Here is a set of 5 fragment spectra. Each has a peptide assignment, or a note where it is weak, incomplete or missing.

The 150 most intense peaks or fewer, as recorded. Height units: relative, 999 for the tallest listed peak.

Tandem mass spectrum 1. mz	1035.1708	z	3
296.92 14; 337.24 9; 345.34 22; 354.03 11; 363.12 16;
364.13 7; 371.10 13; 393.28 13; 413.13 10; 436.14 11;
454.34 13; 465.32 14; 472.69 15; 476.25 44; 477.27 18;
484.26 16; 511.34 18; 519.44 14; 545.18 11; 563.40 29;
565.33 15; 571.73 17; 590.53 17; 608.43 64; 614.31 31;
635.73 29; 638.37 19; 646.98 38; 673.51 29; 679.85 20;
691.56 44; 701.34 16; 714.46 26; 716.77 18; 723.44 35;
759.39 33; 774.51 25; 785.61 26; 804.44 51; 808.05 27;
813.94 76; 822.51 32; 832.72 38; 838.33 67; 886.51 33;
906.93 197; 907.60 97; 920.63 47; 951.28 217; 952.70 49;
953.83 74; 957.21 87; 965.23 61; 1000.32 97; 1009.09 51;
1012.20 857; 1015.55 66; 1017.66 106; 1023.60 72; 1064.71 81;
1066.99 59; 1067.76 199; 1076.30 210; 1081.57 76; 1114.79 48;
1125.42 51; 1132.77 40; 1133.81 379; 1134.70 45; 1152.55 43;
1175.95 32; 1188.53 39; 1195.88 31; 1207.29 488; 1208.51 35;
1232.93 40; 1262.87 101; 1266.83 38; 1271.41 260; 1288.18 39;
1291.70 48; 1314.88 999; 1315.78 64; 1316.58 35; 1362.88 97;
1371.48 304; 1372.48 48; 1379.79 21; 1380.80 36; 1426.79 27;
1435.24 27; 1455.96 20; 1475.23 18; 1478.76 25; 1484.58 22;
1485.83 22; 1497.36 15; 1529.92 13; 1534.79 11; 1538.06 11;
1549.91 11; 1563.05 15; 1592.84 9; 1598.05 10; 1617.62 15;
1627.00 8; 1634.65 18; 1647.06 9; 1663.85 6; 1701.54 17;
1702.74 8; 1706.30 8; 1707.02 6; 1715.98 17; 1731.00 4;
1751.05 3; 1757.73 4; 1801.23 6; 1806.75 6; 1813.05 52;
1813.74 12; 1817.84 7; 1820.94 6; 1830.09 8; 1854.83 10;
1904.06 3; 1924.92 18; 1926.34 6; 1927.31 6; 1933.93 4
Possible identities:
1. AYQISQFDQPIGENGYIDIEVDGETK(+8.01)R(+10.01): 99%
Marked peaks:
345.34 b3-H2O
563.40 b5
608.43 y5
673.51 b6-H2O
691.56 b6
723.44 y6
804.44 y7-H2O
813.94 y14++
822.51 y7
838.33 b7
951.28 y8 or y25-H2O+++
957.21 y25+++
1012.20 y18++
1064.71 y9
1076.30 y19++
1081.57 b9
1132.77 b20-H2O++
1133.81 y20++
1207.29 y21++
1271.41 y22++
1291.70 b11
1314.88 y23++
1371.48 y24++
1435.24 y25++
1455.96 y12
1813.05 y16

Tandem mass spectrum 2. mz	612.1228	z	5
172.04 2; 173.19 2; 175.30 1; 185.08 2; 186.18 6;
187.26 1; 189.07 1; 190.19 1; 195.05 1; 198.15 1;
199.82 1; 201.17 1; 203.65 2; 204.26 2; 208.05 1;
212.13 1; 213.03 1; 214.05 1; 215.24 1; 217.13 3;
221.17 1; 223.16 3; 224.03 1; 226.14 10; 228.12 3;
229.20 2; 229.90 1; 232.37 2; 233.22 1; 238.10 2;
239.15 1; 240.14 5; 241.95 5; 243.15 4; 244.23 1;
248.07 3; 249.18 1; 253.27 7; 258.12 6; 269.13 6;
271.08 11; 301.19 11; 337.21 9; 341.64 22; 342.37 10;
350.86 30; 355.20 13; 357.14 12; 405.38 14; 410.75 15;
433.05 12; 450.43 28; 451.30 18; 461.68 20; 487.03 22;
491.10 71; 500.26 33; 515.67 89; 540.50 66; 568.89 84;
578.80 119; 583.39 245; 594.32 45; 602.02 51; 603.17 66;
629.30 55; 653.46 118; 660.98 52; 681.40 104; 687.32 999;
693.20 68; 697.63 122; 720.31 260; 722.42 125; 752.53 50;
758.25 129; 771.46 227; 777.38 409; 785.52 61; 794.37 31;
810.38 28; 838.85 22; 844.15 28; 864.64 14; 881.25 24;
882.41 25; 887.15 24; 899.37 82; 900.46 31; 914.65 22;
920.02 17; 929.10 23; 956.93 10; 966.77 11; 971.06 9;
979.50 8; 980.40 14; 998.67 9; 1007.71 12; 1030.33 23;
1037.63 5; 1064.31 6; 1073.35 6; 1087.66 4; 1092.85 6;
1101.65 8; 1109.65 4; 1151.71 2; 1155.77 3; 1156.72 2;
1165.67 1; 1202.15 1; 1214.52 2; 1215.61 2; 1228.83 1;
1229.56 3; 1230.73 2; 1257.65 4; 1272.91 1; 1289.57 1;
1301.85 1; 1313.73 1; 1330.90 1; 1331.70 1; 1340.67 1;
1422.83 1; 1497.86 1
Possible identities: no reliable match

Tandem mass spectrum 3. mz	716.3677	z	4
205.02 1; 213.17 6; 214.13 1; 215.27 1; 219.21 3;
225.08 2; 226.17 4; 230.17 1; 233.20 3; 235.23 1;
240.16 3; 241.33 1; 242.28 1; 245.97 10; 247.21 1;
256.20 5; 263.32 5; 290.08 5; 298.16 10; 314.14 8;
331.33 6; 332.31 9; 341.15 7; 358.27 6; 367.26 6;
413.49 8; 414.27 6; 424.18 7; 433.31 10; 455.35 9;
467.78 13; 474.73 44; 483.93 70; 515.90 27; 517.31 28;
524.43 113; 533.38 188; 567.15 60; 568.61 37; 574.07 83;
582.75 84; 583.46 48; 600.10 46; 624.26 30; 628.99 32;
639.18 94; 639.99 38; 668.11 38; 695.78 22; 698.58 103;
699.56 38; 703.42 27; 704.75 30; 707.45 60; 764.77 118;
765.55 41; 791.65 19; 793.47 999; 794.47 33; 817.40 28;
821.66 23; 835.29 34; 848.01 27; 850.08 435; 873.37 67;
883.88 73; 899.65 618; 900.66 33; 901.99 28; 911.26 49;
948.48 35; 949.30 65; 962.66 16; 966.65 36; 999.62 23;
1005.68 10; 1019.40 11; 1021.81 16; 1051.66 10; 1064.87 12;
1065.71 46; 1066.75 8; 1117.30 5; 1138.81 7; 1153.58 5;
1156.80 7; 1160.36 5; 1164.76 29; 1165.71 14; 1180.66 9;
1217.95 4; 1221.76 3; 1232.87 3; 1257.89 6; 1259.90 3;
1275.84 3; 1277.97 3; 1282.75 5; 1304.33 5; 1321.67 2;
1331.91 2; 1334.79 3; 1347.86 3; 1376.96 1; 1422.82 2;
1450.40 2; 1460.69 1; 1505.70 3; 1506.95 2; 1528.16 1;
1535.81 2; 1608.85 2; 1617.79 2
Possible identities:
1. MNIR(+10.01)PDQTVVIGDQMLTDVFGGNR(+10.01)R(+10.01): 90%
Marked peaks:
483.93 b8++
524.43 b9-H2O++
533.38 b9++
567.15 y15+++
574.07 b10-H2O++
582.75 b10++
600.10 y16+++
639.18 b11++
668.11 b12++
698.58 y12-H2O++
707.45 y12++
764.77 y13++
793.47 y14++
850.08 y15++
873.37 y23+++
899.65 y16++
948.48 b8-H2O
966.65 b8
999.62 y18++
1065.71 b9
1066.75 b9 isotope
1164.76 b10
1165.71 b10 isotope

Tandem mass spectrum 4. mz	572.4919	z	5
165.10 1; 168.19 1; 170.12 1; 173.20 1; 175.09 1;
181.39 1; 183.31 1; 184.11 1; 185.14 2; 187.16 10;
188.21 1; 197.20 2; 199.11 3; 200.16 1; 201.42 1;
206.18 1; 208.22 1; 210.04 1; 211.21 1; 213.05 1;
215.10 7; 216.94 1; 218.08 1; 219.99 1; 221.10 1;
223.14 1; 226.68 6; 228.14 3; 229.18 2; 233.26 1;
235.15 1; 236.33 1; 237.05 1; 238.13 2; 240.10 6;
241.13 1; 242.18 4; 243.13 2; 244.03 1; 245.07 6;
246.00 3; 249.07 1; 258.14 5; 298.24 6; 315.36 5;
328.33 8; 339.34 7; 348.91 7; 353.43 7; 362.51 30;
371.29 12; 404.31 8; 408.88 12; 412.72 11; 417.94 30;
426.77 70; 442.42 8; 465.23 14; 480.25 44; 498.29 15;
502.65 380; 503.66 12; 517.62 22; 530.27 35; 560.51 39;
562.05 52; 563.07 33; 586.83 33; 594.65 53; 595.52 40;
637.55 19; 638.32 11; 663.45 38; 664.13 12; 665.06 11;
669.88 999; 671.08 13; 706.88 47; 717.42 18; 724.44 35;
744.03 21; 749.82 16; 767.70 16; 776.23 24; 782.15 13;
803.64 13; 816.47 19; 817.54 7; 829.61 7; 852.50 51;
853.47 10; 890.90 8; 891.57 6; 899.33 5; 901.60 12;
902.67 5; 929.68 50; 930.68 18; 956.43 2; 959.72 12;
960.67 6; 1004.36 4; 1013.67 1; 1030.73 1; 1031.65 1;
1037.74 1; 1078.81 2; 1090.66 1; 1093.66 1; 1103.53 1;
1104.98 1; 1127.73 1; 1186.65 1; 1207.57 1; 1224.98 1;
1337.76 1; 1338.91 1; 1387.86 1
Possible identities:
1. AR(+10.01)EIDEQPETELLSEYHSFK(+8.01)PVGR(+10.01): 90%
Marked peaks:
426.77 b7++
594.65 y15+++
669.88 y17+++
724.44 b6
776.23 y13++
852.50 b7
853.47 b7 isotope

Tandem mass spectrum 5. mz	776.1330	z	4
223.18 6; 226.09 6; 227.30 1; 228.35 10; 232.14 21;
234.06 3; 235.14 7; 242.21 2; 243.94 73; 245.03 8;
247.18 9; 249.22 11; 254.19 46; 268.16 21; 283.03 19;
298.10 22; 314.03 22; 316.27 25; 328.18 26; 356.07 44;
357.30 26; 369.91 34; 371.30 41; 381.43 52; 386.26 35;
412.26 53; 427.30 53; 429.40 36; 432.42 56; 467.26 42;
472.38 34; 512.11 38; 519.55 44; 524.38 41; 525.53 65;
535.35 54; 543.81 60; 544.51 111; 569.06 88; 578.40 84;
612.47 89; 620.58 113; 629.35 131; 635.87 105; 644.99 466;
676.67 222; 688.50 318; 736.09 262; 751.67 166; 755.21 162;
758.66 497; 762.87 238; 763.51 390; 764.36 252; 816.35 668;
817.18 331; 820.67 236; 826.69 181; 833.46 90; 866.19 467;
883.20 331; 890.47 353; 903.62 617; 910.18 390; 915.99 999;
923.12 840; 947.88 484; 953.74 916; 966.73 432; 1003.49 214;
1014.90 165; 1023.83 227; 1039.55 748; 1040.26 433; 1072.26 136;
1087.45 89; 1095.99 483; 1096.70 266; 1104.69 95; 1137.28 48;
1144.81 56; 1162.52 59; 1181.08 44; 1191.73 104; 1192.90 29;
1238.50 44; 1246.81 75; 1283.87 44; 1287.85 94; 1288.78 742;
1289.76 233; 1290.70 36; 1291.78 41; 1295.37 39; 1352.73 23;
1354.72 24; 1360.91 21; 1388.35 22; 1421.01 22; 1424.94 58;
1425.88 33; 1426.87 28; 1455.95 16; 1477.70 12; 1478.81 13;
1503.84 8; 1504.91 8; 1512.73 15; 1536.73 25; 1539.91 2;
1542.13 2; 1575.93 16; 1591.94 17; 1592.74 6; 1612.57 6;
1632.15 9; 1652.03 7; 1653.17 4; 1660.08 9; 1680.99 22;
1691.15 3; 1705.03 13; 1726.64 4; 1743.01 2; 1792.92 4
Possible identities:
1. DGAINK(+8.01)GDYNNSNVDDLINQLNHTVDVK(+8.01): 99%
Marked peaks:
243.94 b3
254.19 y2
467.26 y8++
569.06 y5
629.35 b12++
644.99 y17+++ or y11++
736.09 b14++
816.35 y14++
820.67 y7
866.19 y15++
915.99 y24+++
923.12 y16++
953.74 y25+++
966.73 y17++
1014.90 y18-H2O++ or y18-NH3++
1023.83 y18++
1039.55 b10-NH3
1288.78 y11
1289.76 y11 isotope
1354.72 b13-NH3
1424.94 b26++

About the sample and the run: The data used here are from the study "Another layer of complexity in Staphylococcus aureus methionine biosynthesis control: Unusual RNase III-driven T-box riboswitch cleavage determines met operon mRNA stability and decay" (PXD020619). The origin of the sample is Staphylococcus aureus subsp. aureus str. Newman. Digestion of the proteins employed trypsin. Fragments were measured at unit resolution, so match them within 0.5 m/z.